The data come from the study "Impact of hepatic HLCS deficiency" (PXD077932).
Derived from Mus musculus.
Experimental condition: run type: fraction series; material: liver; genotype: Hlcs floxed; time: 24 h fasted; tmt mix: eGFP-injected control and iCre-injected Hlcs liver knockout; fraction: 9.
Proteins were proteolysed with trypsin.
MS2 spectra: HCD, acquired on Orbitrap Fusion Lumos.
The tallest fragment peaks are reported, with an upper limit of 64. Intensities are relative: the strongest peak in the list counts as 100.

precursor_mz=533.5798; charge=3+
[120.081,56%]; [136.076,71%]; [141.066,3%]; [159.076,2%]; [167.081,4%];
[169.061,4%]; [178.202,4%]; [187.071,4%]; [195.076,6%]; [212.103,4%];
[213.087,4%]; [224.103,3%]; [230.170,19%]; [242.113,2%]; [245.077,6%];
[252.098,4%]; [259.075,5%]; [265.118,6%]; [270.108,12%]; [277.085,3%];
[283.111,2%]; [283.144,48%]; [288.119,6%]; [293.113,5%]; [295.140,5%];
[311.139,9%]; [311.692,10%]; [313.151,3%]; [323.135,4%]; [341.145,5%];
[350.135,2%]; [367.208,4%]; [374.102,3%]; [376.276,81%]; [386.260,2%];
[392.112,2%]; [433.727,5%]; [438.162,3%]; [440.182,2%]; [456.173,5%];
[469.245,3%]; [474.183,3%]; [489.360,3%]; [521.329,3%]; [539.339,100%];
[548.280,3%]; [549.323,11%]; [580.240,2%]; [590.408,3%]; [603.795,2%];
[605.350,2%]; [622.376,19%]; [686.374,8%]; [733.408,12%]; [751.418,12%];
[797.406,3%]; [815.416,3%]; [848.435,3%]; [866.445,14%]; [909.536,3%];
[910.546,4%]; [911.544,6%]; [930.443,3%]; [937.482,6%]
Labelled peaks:
y1 376.276
y2 539.339
y3 686.374
y4 815.416
y5 930.443
b2 311.139
b3 440.182
y2-H2O 521.329
y3-CH4SO 622.376
y4-CH4SO 751.418
y4-H2O 797.406
y5-CH4SO 866.445
y6-CH4SO 937.482
b5-H2O 580.240
a2 283.144
GT-H2O internal 141.066
GT internal 159.076
EG-H2O internal 169.061
EG internal 187.071
DE internal 245.077
EM(ox)-H2O internal 259.075
YE-CO internal 265.118
EGT-H2O internal 270.108
EM(ox) internal 277.085
EGT internal 288.119
YE internal 293.113
YEG internal 350.135
DEM(ox)-H2O internal 374.102
DEM(ox) internal 392.112
imm. F 120.081
imm. Y 136.076
whole tag 230.170
Peptide call: FYEGTADEM(ox)YK(tmt)
Posterior probability: 99%
Elemental formula: C69[13C]4H104N13[15N]O24S | Calculated monoisotopic mass: 1597.7173 Da | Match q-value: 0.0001